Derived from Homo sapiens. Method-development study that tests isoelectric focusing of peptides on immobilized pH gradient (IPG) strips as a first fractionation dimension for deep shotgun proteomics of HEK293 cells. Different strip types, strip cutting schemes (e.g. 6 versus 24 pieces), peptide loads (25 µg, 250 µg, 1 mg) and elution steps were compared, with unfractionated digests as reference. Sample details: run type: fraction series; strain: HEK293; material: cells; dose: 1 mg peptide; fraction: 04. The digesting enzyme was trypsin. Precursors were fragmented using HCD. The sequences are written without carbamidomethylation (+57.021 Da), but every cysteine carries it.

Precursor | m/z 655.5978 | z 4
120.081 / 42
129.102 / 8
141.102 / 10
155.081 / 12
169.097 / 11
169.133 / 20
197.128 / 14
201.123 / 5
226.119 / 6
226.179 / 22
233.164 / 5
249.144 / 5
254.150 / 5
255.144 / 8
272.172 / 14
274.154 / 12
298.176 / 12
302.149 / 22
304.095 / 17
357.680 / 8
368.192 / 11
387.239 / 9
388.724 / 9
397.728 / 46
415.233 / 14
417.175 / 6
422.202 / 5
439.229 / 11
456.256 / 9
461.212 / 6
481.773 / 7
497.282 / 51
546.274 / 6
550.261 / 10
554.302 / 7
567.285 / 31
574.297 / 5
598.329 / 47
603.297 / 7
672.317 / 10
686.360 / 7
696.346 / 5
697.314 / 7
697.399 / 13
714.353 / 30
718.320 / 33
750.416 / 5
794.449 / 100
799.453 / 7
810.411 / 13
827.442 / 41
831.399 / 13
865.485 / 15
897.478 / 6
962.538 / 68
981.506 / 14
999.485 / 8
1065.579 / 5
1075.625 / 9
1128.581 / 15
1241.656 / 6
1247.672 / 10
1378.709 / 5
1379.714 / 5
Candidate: PGVNAQFLPGFLMGDLPAPVTPQPR (very strong)
Modified residues: none
Molecular formula: C121H187N31O32S
Theoretical neutral mass: 2618.3679 Da
Precursor mass error: -2.2 ppm
Bond coverage: 19 of 24
Protein match: Nucleoporin NUP35 (NUP35, Q8NFH5)
Protein's organism: Homo sapiens
Fragment assignments: y2 = 272.17, y4 = 497.28, y4++ = 249.14, y5 = 598.33, y6 = 697.40, y7 = 794.45, y7++ = 397.73, y8 = 865.49, y9 = 962.54, y9++ = 481.77, y10 = 1075.63, y12 = 1247.67, y13 = 1378.71, b2 = 155.08, b3 = 254.15, b4 = 368.19, b5 = 439.23, b6 = 567.29, b7 = 714.35, b8 = 827.44, b10 = 981.51, b11 = 1128.58, b12 = 1241.66, y2-NH3 = 255.14, y7-H2O++ = 388.72, b5-NH3 = 422.20, b6-NH3 = 550.26, b7-H2O = 696.35, b8-NH3 = 810.41, a7 = 686.36, PA-CO internal = 141.10, PA internal = 169.10, PV-CO internal = 169.13, PV internal = 197.13, VT internal = 201.12, PQ internal = 226.12, PVT internal = 298.18, PGF internal = 302.15, MGD internal = 304.10, FLPG internal = 415.23, NAQF internal = 461.21, PGFLM internal = 546.27, PGFLMG internal = 603.30, imm(F) = 120.08, y13 13C = 1379.71